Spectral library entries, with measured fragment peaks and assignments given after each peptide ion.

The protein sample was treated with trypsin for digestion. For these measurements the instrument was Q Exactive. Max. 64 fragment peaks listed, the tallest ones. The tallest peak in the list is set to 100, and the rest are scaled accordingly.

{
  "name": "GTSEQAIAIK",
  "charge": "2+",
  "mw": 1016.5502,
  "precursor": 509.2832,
  "mz": [110.072, 120.081, 129.103, 130.087, 131.081, 147.113, 154.051, 159.076, 168.382, 186.104, 199.071, 228.097, 260.198, 287.056, 331.235, 345.142, 416.176, 515.357, 562.290, 626.387, 643.418],
  "rel_int": [25.6, 21.4, 48.5, 17.0, 51.7, 100.0, 14.9, 16.4, 14.9, 15.0, 19.1, 19.6, 19.0, 28.5, 85.3, 22.1, 21.3, 24.8, 19.2, 22.2, 21.1],
  "annotation": ["", "", "y1-H2O", "y1-NH3", "a2", "y1", "", "b2", "", "", "", "b3-H2O", "y2", "", "y3", "int SEQ", "int SEQA", "y5", "", "y6-NH3", "y6"]
}
Estimated confidence: firm, 99%